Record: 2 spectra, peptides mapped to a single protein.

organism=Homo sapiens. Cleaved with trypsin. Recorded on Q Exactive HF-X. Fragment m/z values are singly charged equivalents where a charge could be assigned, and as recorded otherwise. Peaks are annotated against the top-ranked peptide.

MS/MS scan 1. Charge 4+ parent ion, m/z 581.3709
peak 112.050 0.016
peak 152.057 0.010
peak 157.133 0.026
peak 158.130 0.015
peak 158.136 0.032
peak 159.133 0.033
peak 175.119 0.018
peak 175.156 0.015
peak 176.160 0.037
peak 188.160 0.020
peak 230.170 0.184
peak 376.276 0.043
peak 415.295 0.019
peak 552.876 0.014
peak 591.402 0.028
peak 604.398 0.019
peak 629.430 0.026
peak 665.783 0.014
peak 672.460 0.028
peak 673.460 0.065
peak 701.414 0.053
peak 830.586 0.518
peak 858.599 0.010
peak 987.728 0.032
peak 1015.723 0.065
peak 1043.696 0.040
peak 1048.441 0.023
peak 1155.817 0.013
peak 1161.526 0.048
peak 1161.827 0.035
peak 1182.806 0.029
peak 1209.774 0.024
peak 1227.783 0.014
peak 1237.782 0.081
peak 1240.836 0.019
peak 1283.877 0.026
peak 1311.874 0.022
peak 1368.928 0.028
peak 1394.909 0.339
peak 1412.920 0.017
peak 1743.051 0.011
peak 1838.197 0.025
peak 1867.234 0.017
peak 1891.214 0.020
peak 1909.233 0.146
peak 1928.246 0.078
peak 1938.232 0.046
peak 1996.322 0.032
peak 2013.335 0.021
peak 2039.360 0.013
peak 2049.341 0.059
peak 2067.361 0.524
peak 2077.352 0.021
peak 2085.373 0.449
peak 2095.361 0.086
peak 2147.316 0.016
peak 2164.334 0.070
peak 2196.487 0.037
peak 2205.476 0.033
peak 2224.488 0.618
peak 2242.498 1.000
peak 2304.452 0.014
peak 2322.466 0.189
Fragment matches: {"y1+ +K[+229.1629]": 376.276, "y3+ +PK[+229.1629]": 830.586, "b3+ +[+229.1629]-AK[+229.1629]K[+229.1629]": 1015.723, "b6+ +PAG": 1240.836, "b7+ +A": 1311.874, "y8-H3PO4+": 1209.774, "b8-H3PO4+": 1394.909, "a3+": 987.728, "a7+": 1283.877, "p+": 2322.466, "cleaved tag": 230.170}
Assignment: [+229.1629]-AK[+229.1629]K[+229.1629]PAGAT[+79.9663]PK[+229.1629]K[+229.1629]
Probability: 99%

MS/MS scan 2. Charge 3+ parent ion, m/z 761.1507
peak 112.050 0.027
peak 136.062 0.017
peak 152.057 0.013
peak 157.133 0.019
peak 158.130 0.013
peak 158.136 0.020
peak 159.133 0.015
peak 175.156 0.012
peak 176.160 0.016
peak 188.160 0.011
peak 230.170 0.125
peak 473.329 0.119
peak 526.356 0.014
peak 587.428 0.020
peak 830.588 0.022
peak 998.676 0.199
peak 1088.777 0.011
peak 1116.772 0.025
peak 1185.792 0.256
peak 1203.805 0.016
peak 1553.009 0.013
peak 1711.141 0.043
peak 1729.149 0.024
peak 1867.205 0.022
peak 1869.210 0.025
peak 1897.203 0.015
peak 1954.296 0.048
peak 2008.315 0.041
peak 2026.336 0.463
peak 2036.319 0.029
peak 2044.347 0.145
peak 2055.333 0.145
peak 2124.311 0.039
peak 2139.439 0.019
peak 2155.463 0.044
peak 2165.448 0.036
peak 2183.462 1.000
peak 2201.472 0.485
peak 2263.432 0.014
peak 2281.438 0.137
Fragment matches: {"y2+ +PK[+229.1629]": 473.329, "y3+ +K[+229.1629]": 830.588, "y5+ +PA": 998.676, "b1+ +[+229.1629]-K[+229.1629]": 587.428, "b4+ +ATK[+229.1629]": 1116.772, "b5-H3PO4+": 1185.792, "b8-H3PO4+": 1711.141, "a4+": 1088.777, "p+": 2281.438, "cleaved tag": 230.170}
Assignment: [+229.1629]-K[+229.1629]ATK[+229.1629]S[+79.9663]PAK[+229.1629]PK[+229.1629]
Probability: 99%

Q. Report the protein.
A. Histone H1.5 (H1-5, P16401).

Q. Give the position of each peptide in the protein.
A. AKKPAGATPKK (131-141), KATKSPAKPK (185-194).

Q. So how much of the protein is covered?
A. 21 of 226 residues (9%).